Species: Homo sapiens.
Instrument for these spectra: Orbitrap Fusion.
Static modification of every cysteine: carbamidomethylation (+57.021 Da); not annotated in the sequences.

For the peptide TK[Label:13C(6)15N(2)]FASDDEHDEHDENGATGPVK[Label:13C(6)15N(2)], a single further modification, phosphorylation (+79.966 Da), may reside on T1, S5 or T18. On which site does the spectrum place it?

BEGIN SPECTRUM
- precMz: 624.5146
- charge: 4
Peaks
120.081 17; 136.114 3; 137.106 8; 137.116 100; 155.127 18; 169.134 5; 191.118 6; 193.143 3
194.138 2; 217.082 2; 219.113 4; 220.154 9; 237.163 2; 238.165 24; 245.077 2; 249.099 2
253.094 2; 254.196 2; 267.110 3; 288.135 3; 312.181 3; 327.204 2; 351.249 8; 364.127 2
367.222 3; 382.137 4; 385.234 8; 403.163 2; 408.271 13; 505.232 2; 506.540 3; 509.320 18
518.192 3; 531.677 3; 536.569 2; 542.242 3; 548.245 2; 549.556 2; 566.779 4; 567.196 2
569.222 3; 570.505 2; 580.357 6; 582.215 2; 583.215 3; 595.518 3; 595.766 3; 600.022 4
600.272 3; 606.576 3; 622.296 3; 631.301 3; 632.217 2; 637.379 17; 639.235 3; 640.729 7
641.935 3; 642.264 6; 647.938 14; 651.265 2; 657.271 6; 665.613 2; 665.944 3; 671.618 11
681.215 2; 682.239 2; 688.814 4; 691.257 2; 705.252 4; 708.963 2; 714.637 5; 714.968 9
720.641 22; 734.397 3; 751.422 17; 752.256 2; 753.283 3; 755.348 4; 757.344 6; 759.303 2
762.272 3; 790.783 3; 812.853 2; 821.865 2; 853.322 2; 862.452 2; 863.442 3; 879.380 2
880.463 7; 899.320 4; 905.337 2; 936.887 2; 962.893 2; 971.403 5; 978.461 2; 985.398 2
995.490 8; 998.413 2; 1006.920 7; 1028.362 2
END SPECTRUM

The assignment to S5 agrees with b2+ at 238.165 and b3+ at 385.234, while the assignment to T1 does not. Putting the modification on S5 matches y5+ at 509.320, y7+ at 637.379 and y8+ at 751.422; putting it on T18 does not. Site: S5. Peptide: TK[Label:13C(6)15N(2)]FAS[Phospho]DDEHDEHDENGATGPVK[Label:13C(6)15N(2)].

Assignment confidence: confident, 99%
Ions assigned:
imm F	120.081
y1-H2O+	137.116
y1+	155.127
internal FA-CO	191.118
internal DE-CO	217.082
internal FA	219.113
b2-H2O+	220.154
b2+	238.165
internal DE	245.077
internal EH-H2O	249.099
internal HD	253.094
y2+	254.196
internal EH	267.110
y3+	351.249
internal DEH-H2O	364.127
b3-H2O+	367.222
internal DEH	382.137
b3+	385.234
y4+	408.271
y14+++	505.232
y5+	509.320
y15+++	548.245
y11++	566.779
y6+	580.357
b14+++	582.215
precursor-H3PO4++++	600.022
precursor-H3PO4++++ isotope	600.272
y12-H2O++	622.296
y12++	631.301
y7+	637.379
b16+++	639.235
y13++	688.814
y8-NH3+	734.397
y8+	751.422
b7-H3PO4+	755.348
y14++	757.344
b13-H3PO4++	759.303
y15-H2O++	812.853
y15++	821.865
b7+	853.322
y9-H2O+	862.452
y9-NH3+	863.442
y16++	879.380
y9+	880.463
y17++	936.887
y18-H3PO4++	971.403
y10-NH3+	978.461
y10+	995.490
y19-H3PO4++	1006.920